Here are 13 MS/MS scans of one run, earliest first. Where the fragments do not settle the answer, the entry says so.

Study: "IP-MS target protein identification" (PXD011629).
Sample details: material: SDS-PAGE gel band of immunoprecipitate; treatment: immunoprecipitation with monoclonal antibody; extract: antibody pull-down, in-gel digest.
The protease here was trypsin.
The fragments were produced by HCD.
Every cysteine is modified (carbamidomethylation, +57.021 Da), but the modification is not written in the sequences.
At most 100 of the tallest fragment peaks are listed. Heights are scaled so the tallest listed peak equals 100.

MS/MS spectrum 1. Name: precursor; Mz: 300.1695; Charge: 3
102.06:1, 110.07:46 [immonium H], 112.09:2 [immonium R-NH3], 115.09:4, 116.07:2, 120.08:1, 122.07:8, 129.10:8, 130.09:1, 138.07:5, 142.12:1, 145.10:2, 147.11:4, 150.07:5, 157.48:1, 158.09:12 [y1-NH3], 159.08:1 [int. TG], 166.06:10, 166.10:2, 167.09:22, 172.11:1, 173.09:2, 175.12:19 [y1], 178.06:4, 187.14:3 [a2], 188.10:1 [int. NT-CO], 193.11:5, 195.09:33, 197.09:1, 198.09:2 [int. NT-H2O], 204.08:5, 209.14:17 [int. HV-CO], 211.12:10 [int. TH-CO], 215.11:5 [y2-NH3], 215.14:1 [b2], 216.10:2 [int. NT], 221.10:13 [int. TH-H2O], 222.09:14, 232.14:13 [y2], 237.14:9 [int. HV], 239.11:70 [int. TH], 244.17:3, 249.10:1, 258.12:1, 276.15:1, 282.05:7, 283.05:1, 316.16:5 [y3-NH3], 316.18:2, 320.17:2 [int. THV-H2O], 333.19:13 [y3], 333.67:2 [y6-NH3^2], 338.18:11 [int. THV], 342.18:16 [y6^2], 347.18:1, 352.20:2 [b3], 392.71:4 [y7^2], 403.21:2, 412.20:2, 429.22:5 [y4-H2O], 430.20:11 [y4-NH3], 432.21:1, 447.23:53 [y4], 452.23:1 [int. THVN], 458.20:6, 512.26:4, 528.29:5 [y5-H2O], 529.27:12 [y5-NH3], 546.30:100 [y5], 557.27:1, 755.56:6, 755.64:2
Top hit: LTHVNTGR selected as M+1 (0.99)

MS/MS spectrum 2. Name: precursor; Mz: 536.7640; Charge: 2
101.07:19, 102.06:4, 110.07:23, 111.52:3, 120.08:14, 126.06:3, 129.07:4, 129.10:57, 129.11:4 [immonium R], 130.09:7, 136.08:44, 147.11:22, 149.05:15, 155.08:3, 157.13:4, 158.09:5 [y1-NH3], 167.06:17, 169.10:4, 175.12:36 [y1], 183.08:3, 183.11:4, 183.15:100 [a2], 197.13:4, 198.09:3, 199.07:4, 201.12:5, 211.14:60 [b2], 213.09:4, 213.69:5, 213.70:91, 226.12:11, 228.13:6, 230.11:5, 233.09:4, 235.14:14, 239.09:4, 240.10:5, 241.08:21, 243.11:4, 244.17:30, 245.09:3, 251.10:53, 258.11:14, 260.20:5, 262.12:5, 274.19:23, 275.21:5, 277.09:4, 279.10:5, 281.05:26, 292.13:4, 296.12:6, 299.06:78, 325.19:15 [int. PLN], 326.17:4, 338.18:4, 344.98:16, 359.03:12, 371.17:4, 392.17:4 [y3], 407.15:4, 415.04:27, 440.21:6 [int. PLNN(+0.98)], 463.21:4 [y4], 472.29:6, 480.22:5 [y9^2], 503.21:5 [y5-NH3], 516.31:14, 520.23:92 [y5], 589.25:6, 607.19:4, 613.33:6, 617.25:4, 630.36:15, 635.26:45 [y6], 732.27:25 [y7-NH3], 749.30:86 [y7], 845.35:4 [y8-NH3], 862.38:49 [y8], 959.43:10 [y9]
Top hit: IPLNN(+0.98)GAGCR (0.99)

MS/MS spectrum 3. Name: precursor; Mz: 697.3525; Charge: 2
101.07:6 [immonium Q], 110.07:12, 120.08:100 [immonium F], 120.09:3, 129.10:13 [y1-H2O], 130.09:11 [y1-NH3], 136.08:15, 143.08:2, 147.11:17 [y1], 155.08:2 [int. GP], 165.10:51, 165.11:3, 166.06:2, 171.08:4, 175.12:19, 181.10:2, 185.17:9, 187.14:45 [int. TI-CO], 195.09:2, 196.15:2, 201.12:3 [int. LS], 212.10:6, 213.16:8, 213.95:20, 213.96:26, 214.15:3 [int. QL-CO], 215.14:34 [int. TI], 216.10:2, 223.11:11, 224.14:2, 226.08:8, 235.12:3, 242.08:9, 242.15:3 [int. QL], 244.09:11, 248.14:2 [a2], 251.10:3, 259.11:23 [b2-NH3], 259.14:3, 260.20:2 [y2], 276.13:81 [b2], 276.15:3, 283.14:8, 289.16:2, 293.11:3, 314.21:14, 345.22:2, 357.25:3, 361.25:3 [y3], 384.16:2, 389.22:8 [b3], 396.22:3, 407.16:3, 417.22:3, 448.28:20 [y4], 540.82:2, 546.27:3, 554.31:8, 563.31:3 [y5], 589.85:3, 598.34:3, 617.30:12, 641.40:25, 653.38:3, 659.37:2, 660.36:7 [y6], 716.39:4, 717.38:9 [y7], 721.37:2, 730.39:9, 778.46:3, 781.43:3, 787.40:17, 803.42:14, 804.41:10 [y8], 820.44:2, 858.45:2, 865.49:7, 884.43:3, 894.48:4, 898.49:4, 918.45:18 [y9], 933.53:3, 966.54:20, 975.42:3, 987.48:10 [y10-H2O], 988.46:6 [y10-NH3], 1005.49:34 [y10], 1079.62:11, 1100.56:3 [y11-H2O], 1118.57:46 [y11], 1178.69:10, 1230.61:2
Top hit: FQLSNSGPN(+0.98)STIK (0.98)

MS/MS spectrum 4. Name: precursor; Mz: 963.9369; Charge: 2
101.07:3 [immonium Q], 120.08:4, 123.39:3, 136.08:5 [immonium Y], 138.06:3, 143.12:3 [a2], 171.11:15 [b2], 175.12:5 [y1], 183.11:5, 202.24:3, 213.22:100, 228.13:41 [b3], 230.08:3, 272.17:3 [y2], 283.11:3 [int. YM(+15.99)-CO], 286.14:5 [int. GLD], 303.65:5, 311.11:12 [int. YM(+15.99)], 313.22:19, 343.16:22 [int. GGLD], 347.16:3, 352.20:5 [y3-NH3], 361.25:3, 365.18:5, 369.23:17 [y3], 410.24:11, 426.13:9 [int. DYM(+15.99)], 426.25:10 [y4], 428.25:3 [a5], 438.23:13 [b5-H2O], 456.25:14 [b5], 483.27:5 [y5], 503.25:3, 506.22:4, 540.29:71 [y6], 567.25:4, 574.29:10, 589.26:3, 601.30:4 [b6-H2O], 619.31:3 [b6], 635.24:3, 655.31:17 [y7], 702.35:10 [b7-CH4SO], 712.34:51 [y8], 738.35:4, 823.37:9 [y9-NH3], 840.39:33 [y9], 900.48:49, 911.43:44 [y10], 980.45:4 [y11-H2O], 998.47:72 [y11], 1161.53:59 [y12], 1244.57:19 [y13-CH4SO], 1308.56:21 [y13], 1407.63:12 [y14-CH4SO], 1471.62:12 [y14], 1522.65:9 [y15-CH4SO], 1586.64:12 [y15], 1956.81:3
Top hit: LGGLDYM(+15.99)YSAQGN(+0.98)GGGPPR (0.99)

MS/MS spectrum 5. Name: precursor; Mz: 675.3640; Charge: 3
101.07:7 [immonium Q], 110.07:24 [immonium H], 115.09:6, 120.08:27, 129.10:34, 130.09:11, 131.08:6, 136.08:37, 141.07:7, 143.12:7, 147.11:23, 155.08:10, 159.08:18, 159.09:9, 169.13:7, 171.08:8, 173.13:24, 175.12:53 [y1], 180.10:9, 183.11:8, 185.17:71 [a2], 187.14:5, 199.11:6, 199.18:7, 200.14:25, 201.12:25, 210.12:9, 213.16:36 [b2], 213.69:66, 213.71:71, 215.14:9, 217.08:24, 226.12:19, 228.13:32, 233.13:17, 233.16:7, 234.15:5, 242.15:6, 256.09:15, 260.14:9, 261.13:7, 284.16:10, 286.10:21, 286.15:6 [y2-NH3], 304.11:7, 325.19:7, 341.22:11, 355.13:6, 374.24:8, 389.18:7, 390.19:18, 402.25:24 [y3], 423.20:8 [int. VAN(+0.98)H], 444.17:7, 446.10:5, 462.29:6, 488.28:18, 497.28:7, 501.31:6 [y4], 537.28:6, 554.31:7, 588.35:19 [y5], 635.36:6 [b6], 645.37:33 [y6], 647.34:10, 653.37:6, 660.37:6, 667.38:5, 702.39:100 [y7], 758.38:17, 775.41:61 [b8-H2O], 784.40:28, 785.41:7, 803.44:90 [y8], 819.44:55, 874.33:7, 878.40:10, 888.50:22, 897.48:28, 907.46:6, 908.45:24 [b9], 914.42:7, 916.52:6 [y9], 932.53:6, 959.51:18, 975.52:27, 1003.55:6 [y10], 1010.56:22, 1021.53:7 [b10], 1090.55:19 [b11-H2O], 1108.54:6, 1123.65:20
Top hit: LVAN(+0.98)HVASDISLTGGSVVQR (0.95)

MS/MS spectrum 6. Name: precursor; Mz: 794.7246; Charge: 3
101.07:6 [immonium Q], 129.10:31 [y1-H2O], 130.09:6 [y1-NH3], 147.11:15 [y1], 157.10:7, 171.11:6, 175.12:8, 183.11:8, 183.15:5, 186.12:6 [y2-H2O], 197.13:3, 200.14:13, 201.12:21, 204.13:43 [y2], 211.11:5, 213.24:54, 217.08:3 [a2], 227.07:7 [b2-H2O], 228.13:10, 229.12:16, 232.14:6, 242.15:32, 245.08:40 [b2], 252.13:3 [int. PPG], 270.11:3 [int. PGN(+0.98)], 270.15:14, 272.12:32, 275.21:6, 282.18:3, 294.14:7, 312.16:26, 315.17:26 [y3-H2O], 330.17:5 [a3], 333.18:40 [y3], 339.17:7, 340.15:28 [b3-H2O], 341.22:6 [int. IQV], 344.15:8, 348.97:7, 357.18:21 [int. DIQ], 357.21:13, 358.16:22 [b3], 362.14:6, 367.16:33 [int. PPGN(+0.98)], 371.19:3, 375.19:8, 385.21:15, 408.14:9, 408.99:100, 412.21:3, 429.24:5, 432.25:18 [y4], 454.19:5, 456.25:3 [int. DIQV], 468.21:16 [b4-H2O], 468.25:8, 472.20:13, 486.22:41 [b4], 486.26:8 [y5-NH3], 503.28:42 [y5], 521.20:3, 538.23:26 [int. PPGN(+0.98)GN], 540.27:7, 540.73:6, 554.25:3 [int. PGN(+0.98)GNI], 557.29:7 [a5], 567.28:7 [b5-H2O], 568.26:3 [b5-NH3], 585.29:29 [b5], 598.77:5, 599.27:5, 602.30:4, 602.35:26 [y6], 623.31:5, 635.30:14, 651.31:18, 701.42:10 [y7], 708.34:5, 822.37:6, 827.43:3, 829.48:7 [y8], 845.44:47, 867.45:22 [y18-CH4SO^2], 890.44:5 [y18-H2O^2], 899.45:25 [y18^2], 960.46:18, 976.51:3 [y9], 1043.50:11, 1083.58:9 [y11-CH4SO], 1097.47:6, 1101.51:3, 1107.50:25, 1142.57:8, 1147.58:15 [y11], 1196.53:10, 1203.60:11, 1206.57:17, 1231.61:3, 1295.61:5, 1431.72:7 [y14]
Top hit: EDIQVPPGN(+0.98)GNIGNM(+15.99)QVVAVEGK (0.85); or EDIQVPPGNGN(+0.98)IGNM(+15.99)QVVAVEGK (0.05)

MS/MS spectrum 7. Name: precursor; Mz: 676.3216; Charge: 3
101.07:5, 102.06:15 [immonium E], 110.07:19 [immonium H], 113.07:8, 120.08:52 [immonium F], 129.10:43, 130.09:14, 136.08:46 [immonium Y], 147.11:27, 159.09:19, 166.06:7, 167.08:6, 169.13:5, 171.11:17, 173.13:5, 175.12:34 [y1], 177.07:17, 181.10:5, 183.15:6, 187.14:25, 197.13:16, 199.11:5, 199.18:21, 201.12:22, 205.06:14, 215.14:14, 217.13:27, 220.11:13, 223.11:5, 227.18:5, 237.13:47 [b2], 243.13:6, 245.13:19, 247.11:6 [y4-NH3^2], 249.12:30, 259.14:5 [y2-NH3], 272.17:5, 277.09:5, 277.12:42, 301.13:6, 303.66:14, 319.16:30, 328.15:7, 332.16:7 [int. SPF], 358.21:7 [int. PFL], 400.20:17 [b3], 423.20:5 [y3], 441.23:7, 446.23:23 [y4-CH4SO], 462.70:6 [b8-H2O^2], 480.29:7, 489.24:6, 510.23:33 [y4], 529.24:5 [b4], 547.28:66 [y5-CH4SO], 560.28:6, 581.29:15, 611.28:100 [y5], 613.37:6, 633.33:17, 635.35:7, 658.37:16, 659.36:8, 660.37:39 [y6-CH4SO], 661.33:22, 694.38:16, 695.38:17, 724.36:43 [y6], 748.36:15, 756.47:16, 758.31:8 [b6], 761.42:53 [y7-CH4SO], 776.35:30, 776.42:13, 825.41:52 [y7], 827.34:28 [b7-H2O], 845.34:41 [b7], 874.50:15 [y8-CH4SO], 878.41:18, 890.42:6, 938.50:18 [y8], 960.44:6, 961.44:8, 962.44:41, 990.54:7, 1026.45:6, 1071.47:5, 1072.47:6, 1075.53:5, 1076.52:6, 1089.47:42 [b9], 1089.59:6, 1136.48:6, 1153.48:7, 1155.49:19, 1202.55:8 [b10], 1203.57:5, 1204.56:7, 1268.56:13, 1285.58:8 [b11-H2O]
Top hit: VHYENN(+0.98)SPFLTITSM(+15.99)TR (0.55); or VHYEN(+0.98)NSPFLTITSM(+15.99)TR (0.40)

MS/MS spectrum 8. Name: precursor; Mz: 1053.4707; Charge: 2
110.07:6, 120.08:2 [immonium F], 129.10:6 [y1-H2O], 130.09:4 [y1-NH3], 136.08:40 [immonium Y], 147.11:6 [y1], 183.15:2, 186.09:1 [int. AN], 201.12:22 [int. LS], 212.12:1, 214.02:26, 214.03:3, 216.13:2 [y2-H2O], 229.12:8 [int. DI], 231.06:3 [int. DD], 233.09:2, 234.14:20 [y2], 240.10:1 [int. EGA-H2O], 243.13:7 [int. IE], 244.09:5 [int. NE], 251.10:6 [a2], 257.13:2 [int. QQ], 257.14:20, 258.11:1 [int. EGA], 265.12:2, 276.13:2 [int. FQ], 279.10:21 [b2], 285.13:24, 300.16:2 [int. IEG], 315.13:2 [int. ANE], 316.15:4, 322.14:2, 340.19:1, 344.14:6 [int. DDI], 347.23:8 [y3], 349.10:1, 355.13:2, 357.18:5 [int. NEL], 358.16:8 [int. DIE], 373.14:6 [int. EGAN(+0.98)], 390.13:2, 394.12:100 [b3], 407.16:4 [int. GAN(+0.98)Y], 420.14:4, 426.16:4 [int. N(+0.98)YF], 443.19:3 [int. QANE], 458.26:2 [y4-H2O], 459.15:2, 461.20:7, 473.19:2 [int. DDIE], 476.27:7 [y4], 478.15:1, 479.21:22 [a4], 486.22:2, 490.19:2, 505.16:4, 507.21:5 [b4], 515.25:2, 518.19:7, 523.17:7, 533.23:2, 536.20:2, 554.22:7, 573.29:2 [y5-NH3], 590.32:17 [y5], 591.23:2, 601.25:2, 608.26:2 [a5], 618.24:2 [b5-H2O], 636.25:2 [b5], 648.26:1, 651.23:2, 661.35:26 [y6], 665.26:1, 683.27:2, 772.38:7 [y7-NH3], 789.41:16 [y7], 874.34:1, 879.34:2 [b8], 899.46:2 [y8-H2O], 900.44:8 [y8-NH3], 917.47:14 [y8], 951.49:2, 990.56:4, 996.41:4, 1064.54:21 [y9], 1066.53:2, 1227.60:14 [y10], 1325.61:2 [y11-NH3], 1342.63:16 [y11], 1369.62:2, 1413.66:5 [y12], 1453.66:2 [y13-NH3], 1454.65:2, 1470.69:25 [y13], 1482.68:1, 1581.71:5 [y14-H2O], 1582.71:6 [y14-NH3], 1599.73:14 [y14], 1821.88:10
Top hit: YDDIEGAN(+0.98)YFQQANELSK (0.99)

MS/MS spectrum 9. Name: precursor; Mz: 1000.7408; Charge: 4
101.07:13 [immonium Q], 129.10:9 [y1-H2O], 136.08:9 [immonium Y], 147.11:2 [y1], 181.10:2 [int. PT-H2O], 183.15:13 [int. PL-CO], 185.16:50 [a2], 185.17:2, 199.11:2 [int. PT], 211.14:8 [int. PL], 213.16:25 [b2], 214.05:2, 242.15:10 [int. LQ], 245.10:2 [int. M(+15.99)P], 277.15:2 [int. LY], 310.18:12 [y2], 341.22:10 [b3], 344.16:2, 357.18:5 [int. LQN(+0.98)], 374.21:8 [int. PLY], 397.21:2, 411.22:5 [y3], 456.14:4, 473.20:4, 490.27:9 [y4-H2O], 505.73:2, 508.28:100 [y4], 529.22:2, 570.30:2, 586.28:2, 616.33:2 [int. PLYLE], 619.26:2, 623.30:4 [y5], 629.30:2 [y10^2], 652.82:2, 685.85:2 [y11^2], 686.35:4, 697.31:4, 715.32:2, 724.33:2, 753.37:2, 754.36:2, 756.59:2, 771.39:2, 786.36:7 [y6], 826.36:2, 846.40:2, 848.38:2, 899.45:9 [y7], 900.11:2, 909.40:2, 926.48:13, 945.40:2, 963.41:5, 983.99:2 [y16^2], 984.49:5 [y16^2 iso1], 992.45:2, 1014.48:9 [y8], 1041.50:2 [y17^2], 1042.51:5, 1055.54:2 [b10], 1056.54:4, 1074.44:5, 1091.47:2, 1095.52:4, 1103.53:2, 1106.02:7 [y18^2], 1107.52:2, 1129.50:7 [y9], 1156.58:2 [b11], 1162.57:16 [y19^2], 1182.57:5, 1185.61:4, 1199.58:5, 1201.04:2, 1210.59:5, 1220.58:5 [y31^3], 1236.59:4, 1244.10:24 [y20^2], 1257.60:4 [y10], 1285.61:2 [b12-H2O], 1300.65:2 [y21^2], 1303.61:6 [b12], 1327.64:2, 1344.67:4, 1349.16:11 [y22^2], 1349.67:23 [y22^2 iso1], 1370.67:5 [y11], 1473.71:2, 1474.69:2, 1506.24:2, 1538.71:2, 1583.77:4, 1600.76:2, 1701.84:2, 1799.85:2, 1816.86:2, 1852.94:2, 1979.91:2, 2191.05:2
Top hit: VLQN(+0.98)GGDKLETM(+15.99)PLYLEDDIRPDIKDDIYDPTYK (0.75); or something unlisted (0.25)

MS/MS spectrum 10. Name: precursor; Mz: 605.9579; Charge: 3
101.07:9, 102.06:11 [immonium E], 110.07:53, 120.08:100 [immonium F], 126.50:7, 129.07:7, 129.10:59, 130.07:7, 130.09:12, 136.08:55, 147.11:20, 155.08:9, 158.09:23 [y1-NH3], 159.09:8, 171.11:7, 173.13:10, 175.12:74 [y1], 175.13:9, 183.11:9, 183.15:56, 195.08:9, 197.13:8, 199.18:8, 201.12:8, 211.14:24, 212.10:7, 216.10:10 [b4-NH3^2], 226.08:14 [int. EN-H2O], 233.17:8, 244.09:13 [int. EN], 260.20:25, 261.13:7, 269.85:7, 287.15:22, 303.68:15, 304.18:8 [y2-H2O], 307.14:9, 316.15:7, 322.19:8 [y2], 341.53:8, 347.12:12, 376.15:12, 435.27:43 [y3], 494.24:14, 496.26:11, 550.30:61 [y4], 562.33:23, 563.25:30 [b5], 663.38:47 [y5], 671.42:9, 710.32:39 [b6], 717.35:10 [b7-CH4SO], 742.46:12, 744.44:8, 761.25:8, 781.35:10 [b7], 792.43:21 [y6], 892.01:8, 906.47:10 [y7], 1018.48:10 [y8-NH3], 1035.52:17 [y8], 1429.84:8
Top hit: KM(+15.99)ATDFAENELDLFR (0.99)

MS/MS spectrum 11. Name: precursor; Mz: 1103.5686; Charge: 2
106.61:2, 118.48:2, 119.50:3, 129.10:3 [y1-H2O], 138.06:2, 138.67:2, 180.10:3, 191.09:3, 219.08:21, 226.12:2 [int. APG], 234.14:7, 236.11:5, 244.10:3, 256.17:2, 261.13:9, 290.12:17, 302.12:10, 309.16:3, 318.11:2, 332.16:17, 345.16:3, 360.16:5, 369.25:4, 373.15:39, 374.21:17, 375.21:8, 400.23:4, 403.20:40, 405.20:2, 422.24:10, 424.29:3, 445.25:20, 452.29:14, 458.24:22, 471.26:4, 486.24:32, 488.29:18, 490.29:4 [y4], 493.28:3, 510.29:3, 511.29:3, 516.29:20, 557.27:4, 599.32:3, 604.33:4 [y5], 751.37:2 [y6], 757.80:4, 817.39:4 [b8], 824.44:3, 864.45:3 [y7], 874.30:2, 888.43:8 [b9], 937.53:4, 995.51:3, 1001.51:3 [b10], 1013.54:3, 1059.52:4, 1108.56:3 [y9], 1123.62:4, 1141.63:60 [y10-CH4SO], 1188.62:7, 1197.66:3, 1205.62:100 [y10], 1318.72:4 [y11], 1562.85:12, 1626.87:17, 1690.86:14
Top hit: ILM(+31.99)AAPGMAIPPFIM(+15.99)NTLEK (0.20); or ILMAAPGM(+31.99)AIPPFIM(+15.99)NTLEK (0.20); or something unlisted (0.60)

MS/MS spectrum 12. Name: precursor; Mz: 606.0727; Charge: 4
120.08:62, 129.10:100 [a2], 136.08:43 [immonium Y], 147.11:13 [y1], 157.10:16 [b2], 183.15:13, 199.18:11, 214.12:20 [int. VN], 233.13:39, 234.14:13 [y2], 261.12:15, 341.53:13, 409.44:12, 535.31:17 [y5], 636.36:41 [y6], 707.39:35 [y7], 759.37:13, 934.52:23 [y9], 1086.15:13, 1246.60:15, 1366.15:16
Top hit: GVTEDDGRPIYALVNLATTSISK selected as M+1 (0.90)

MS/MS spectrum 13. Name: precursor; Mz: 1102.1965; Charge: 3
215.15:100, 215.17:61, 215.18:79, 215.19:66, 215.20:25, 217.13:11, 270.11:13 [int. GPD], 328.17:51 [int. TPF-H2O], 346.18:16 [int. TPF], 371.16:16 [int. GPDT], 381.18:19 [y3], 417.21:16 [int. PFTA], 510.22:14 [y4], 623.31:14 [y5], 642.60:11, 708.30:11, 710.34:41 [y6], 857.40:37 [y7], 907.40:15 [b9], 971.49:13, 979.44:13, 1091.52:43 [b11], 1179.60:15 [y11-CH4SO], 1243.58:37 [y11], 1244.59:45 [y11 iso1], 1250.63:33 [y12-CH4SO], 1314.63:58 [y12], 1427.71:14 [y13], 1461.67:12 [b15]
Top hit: TAIAM(+31.99)GMAQALGPDTPFTAIAGSEIFSLEM(+15.99)SK (0.25); or TAIAMGM(+31.99)AQALGPDTPFTAIAGSEIFSLEM(+15.99)SK (0.15); or something unlisted (0.60)